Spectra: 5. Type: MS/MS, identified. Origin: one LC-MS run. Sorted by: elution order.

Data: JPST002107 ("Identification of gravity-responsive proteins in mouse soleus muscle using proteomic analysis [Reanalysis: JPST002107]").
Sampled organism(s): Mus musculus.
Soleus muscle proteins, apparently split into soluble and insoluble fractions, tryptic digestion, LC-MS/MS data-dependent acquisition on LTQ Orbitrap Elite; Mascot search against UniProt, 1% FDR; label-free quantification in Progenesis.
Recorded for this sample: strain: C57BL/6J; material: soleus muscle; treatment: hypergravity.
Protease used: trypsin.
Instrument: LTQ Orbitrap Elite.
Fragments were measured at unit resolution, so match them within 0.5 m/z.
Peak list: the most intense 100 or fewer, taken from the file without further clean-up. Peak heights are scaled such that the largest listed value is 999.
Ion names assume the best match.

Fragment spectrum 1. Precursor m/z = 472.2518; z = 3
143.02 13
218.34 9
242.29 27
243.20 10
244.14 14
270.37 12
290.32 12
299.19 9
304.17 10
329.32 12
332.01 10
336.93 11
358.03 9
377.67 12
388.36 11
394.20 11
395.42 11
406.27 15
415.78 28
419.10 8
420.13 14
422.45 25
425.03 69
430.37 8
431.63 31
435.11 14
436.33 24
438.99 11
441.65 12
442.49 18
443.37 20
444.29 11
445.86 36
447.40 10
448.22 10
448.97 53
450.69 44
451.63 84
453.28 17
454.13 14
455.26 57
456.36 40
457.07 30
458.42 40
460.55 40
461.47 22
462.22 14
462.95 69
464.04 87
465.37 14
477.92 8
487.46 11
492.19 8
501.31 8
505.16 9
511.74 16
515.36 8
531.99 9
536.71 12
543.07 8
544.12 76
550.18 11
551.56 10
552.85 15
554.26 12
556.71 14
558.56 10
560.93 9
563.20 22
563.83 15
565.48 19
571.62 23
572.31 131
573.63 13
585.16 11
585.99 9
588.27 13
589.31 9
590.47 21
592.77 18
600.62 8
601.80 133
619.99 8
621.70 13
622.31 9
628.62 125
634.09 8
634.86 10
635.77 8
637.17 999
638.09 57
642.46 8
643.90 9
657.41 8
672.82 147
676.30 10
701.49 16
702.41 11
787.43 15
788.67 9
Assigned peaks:
y9²⁺ 544.12
y10²⁺ 601.80
y11²⁺ 637.17
y12²⁺ 672.82
b6-H2O²⁺ 242.29
First choice: AAADGDRDRVLQK
Conf.: confident
Other possibilities: none found
Mods: none; Chemical formula: C57H99N21O21; Precursor mass error: +0.8 ppm; Protein match: Atypical kinase COQ8B, mitochondrial (Coq8b, Q566J8)

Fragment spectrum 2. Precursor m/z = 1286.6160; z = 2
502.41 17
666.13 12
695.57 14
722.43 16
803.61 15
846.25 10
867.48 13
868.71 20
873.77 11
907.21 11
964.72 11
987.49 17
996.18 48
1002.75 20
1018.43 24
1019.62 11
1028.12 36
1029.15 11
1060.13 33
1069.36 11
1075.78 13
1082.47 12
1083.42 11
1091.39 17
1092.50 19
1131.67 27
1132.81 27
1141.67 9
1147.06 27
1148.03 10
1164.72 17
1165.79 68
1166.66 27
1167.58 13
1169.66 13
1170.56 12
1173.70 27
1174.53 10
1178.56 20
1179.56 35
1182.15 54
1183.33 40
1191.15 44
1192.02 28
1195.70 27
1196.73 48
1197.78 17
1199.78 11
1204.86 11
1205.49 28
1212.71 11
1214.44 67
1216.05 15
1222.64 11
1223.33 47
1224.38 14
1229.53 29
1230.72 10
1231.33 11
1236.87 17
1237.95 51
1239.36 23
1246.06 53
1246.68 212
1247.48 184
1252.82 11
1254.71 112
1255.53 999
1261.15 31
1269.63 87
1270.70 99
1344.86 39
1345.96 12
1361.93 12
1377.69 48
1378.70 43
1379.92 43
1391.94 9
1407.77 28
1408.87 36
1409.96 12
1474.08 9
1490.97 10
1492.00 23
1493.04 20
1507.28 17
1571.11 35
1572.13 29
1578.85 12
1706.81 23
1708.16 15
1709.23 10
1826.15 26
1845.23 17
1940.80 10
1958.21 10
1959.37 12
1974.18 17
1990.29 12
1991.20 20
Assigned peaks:
y10 1195.70
y12 1407.77
y13 1571.11
b9 1165.79
b11 1377.69
b15-NH3 1826.15
b9 isotope 1166.66
b11 isotope 1378.70
y13 isotope 1572.13
First choice: LNYKPQEEYPDLSKHNNHM[Oxidation]AK
Conf.: probable
Other possibilities: none found
Mods: oxidation on M19; Chemical formula: C112H170N32O36S; Precursor mass error: -0.1 ppm; Protein match: Creatine kinase M-type (Ckm, P07310)

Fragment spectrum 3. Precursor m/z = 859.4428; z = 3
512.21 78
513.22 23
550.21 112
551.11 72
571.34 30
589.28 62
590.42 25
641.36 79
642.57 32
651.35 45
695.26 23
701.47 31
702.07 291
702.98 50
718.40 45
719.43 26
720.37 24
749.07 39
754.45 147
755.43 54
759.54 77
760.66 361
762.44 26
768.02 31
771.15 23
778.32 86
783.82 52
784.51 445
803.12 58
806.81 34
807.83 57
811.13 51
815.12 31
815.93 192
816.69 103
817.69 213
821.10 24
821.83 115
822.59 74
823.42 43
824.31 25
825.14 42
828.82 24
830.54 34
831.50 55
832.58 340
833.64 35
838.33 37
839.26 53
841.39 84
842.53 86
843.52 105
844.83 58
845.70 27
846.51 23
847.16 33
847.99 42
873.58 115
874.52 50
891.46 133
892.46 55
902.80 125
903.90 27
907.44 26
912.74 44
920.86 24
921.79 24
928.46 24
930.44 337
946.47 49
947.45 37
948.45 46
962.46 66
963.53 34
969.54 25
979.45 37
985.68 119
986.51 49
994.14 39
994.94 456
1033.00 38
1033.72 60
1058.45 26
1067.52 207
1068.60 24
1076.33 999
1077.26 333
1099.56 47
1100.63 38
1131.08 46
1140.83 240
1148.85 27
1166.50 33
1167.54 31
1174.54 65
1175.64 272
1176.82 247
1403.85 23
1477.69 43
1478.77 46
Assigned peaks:
y4 512.21
y5 641.36
y6 754.45
y7 891.46
y8 962.46
y9 1099.56
y9²⁺ 550.21
y12²⁺ 702.07
y14²⁺ 815.93
y15²⁺ 873.58
y16²⁺ 930.44
y17²⁺ 994.94
y18²⁺ 1076.33
y19³⁺ 760.66
y20²⁺ 1175.64
y20³⁺ 784.51
y21³⁺ 821.83
b5 589.28
b6 718.40
b7 831.50
b8 946.47
b10 1174.54
b13 1477.69
b15²⁺ 843.52
y17-H2O²⁺ 985.68
b16-H2O²⁺ 902.80
y4 isotope 513.22
b5 isotope 590.42
b6 isotope 719.43
y6 isotope 755.43
y7 isotope 892.46
b8 isotope 947.45
y8 isotope 963.53
y9 isotope 1100.63
b13 isotope 1478.77
First choice: ILAKYEIDLDTSDHAHLEHISR
Conf.: confident
Other possibilities: none found
Mods: none; Chemical formula: C113H178N32O37; Precursor mass error: +1.4 ppm; Protein match: ATP-dependent 6-phosphofructokinase, muscle type (Pfkm, P47857)

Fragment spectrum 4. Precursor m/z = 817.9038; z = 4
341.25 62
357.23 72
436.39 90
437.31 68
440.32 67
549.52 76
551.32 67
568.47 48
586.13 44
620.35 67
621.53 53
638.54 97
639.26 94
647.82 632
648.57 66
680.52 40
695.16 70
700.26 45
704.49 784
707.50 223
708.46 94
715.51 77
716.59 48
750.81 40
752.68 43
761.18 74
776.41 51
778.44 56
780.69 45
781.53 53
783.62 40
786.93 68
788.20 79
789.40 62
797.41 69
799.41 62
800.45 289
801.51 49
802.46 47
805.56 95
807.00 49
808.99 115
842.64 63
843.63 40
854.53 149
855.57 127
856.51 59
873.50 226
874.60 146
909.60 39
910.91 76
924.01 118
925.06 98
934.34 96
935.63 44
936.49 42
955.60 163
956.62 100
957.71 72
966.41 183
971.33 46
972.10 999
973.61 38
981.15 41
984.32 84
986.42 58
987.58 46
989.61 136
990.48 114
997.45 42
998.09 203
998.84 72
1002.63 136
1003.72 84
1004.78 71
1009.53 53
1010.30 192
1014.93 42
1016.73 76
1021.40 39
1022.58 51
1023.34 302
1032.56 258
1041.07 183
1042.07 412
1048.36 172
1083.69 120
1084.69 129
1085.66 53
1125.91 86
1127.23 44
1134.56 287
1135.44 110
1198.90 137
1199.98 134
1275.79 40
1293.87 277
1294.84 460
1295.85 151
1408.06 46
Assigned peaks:
y4 440.32
y5 568.47
y6 715.51
y8 873.50
y9 1002.63
y11²⁺ 638.54
y17²⁺ 1042.07
b3 357.23
b16²⁺ 924.01
b17²⁺ 997.45
b18²⁺ 1041.07
b20²⁺ 1198.90
y5-NH3 551.32
y18-H2O²⁺ 1083.69
b4-H2O 436.39
y8 isotope 874.60
y9 isotope 1003.72
First choice: KLDPGSEETQTLVREYFSWEGTFQHVGK
Conf.: confident
Other possibilities: none found
Mods: none; Chemical formula: C147H218N38O47; Precursor mass error: +0.7 ppm; Protein match: Elongation factor 1-gamma (Eef1g, Q9D8N0)

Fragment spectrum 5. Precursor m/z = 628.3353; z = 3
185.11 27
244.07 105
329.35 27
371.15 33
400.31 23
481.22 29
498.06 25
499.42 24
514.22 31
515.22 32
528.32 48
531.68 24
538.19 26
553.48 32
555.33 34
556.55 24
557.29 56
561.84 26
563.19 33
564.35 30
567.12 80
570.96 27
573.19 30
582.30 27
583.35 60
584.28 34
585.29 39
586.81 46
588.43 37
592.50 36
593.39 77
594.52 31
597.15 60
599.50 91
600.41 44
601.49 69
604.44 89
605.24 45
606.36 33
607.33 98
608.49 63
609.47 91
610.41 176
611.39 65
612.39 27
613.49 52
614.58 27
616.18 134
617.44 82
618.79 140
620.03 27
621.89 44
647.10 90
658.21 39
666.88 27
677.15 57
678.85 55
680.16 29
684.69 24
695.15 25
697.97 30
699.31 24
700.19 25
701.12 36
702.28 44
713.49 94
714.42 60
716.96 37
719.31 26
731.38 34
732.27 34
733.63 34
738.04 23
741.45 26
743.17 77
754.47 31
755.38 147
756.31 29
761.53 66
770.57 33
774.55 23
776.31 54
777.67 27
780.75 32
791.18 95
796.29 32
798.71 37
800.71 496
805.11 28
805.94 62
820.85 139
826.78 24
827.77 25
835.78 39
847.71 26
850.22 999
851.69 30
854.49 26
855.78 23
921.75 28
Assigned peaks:
y2 244.07
y13²⁺ 800.71
y14²⁺ 850.22
y14³⁺ 567.12
b2 185.11
b5 528.32
b12²⁺ 713.49
b14²⁺ 820.85
First choice: ALVDELEWEIARVDPK
Conf.: confident
Other possibilities: none found
Mods: none; Chemical formula: C85H135N21O27; Precursor mass error: +0.2 ppm; Protein match: Protein canopy homolog 2 (Cnpy2, Q9QXT0)